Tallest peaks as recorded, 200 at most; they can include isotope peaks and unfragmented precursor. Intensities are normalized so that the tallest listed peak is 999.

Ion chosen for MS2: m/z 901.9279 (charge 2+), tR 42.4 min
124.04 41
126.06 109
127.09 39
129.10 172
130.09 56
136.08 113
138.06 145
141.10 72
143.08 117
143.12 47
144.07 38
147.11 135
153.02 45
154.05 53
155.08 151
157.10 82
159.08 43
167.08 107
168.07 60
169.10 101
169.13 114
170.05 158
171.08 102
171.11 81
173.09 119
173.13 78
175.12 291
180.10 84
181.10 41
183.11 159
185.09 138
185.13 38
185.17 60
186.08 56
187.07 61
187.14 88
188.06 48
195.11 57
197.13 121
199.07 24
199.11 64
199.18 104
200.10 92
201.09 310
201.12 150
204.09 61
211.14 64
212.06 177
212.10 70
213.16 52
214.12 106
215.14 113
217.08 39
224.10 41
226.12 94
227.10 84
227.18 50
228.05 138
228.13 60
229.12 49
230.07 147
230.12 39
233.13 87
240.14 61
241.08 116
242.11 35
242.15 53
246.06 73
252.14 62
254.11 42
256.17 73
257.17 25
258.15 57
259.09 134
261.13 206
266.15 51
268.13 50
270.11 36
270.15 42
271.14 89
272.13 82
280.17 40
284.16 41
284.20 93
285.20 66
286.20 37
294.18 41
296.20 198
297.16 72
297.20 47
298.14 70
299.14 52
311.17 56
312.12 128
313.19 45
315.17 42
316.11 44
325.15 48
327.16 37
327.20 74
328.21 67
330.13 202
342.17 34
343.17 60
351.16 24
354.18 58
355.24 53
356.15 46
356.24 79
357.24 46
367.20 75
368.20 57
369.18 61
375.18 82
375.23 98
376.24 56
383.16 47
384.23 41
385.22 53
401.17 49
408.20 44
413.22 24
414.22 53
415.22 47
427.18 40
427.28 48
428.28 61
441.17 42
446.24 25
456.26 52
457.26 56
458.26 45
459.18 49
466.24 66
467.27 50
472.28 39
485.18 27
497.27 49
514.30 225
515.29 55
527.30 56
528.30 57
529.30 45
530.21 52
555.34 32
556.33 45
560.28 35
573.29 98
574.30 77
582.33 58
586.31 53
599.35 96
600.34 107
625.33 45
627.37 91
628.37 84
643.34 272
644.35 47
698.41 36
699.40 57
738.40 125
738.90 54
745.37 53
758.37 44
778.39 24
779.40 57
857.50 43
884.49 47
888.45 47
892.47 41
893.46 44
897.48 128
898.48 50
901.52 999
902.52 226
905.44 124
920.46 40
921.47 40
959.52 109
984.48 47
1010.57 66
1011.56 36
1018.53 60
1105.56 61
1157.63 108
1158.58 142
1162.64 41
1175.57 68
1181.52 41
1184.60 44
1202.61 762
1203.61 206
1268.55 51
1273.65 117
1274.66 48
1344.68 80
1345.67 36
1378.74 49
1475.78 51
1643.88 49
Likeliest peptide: AEEEAAPSIFDEPLER
Match confidence: secure, 99%
Mods: none; Theoretical neutral mass: 1801.8370 Da; Mass error: +2.3 ppm; Explained intensity: 22%; Backbone bonds with an ion: 12 of 15; Protein match: WH2 domain-containing protein (LMOD1, A0ABI7W838); Organism: Felis catus; Observed mass: 1801.841 Da; Order not shown by the fragments: A1-E2, P13-E15
Peaks accounted for: y10 (1202.61), b2 (201.09), y1 (175.12), y5 (643.34), y4 (514.30), y10 isotope (1203.61), b3 (330.13), b3-18 (312.12), y7 (905.44), a2 (173.09), y11 (1273.65), EAA internal (272.13), y12 (1344.68), EAAP internal (369.18), AAP internal (240.14), y9 (1105.56), y8 (1018.53), b5 (530.21), b4 (459.18), y4-17 (497.27), y11 isotope (1274.66), y5 isotope (644.35), y5-18 (625.33), y6 (758.37), y10-18 (1184.60), EAA-18 internal (254.11), b4-18 (441.17), AAPS internal (327.16), y12 isotope (1345.67)
Probably co-isolated: ADEVTLSEAGSVAGAAEAR (2+, m/z 902.43): b2 (187.07), b3 (316.11), y6 (574.30), y10 (888.45), y13 (1175.57)

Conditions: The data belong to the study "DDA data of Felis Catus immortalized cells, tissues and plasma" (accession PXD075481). Organism: Felis catus. The sample: material: brain tissue; health: healthy. Proteolysis was carried out with trypsin. Instrument used: Q Exactive HF. Fragmentation used: HCD.